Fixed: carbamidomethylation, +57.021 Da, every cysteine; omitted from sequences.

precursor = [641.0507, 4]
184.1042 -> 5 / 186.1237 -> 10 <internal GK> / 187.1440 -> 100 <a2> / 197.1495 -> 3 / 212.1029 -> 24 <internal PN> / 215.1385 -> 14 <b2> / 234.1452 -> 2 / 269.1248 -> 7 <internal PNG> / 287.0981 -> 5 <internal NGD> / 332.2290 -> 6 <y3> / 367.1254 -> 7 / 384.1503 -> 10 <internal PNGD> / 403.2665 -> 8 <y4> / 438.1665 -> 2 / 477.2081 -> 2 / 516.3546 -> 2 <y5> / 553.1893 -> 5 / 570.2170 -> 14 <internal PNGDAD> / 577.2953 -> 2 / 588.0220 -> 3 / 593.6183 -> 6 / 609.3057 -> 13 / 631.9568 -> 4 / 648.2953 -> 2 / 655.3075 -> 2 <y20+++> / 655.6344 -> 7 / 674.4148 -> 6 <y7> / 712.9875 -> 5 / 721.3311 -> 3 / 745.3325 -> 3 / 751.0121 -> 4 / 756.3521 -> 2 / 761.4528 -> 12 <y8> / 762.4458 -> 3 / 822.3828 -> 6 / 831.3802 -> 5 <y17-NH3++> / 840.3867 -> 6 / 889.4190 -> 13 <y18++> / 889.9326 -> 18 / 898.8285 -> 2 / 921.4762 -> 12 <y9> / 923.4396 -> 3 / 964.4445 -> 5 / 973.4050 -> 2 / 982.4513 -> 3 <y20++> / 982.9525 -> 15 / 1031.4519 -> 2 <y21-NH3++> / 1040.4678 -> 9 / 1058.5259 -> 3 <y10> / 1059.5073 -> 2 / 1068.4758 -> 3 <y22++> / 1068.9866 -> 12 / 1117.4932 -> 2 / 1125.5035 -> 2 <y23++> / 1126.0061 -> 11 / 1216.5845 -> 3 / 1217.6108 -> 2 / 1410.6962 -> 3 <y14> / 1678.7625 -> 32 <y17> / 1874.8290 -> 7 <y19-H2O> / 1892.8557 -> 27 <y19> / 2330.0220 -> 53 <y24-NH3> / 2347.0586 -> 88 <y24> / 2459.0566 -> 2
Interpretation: TIPNGDADVD(-h2o)GNGHGTHCSGTIAGKK
Confidence: 75%
Other contenders: TIPNGDADVDGNGHGT(-h2o)HCSGTIAGKK, probability 5%
Too few site-determining ions to place the modification firmly.
Measured neutral mass: 2560.174 Da

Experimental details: The sample was obtained from Sordaria macrospora. Sample conditions: strain: R19027 (wild type); genotype: wild type; genome: PRJNA391581; material: mycelium; time: 7 days; medium: BMM liquid medium; method: trypsin digestion, pH 8. The sample was digested using trypsin.